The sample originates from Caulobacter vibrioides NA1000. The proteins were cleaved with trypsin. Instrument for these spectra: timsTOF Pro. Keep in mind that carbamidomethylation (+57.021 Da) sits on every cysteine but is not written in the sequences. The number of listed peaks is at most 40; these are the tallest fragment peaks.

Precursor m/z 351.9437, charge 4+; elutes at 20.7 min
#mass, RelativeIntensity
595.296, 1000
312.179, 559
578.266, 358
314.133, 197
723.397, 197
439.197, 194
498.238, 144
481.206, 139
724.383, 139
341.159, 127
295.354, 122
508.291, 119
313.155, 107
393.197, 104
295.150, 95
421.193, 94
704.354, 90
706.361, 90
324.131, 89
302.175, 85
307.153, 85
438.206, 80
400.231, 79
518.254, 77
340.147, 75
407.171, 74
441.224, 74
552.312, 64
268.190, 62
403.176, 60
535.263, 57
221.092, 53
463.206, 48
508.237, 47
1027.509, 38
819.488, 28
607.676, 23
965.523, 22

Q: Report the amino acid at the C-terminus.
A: Arginine, symbol R.

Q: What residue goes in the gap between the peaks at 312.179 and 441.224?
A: Delta = 129.045; match: glutamate (E) (residue mass 129.043).

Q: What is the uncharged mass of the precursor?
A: It comes to 1403.746 Da, via (m/z − 1.00728) × 4.

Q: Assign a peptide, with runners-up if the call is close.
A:
1. VGVPSEIKPGEHR (prob. 99%)

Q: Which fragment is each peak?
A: y5 595.296, y2 312.179, y5-NH3 578.266, y6 723.397, y4 498.238, y2-NH3 295.150, y6-NH3 706.361, int GEH 324.131, y3 441.224, y8 965.523

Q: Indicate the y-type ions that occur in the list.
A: y2, y3, y4, y5, y6 and y8.

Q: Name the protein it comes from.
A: Alanine dehydrogenase (CCNA_03689, A0A0H3CC84), residues 3 to 15.